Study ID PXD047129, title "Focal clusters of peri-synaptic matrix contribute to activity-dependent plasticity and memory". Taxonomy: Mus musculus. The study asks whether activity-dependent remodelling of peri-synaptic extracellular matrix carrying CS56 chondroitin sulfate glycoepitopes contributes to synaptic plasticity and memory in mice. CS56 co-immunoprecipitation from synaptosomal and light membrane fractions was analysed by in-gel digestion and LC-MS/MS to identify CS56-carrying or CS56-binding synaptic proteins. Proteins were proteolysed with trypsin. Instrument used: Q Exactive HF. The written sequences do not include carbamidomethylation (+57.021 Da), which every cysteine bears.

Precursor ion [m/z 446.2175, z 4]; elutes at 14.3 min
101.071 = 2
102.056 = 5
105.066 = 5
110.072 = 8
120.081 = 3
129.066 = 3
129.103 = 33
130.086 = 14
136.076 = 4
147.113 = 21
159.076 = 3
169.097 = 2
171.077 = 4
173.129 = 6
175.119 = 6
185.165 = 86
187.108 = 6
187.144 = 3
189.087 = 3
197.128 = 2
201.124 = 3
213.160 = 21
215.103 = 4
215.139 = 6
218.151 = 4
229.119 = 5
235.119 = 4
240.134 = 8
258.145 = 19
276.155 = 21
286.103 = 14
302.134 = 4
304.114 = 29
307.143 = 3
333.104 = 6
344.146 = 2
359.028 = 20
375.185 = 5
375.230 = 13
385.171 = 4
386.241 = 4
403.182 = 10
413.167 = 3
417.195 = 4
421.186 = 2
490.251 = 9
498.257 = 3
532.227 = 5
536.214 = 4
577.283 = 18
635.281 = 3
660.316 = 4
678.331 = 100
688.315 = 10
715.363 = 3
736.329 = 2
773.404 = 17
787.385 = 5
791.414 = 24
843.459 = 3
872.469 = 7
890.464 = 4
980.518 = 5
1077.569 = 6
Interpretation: SCTGALDPHKAEEPAAK (fairly confident)
Calculated monoisotopic mass: 1780.8414 Da
Mass error: -0.3 ppm
Matched intensity: 19%
Cleavages seen: 8 of 16
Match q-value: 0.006
Taxon: Mus musculus
Observed mass: 1780.841 Da
Order taken from the database: S1-D7, A11-E12, P14-A15
Explained peaks:
147.113	y1
218.151	y2
386.241	y4
258.145	y5(2+)
715.363	y7
843.459	y8
980.518	y9
1077.569	y10
129.103	y1-18
130.086	y1-17
201.124	y2-17
498.257	y5-17
102.056	immonium E
110.072	immonium H
Likely interfering peptide: VLTSDVEK/2 at m/z 445.75, with b2 213.160, y2 276.155, y4 490.251, y5 577.283, y6 678.331, y7 791.414